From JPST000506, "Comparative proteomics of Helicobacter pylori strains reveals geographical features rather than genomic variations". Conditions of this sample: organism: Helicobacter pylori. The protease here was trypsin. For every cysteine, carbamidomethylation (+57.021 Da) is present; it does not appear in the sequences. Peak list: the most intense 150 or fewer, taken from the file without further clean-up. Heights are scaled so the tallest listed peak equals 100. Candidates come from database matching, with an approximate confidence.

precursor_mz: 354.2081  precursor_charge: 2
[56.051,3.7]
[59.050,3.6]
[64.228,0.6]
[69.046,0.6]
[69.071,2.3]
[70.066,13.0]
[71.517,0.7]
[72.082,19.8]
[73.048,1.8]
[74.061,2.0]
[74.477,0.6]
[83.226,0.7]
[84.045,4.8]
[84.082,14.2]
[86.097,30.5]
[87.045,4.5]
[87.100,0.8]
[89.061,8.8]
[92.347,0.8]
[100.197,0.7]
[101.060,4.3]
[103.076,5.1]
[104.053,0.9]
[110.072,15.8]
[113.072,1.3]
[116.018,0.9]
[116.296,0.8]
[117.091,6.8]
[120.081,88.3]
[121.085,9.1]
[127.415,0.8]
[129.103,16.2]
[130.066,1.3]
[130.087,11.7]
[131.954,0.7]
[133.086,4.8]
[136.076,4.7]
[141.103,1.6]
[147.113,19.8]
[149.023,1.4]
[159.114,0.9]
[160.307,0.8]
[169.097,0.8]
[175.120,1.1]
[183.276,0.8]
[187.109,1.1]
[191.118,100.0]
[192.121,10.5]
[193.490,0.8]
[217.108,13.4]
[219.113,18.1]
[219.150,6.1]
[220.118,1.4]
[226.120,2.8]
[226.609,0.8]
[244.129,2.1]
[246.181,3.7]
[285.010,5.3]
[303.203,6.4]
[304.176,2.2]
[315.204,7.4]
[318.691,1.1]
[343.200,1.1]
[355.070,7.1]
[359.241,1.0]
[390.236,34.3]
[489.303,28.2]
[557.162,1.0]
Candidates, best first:
1) AFVSGVK: very strong, 99%
Modified residues: none; Elemental formula: C33H54N8O9; Precursor error: +0.4 ppm; Matched intensity: 68%
Ions assigned: 147.113 y_1, 246.181 y_2, 303.203 y_3, 390.236 y_4, 489.303 y_5, 318.691 y_6 2+, 219.113 b_2, 129.103 y_1-H2O, 130.087 y_1-NH3, 187.109 y_4-NH3 2+, 191.118 a_2, 226.120 internal VSG-H2O, 244.129 internal VSG, 343.200 internal VSGV, 72.082 Imm-V, 84.082 Imm-K-NH3, 120.081 Imm-F, 121.085 Imm-F M+1, 192.121 a_2 M+1, 220.118 b_2 M+1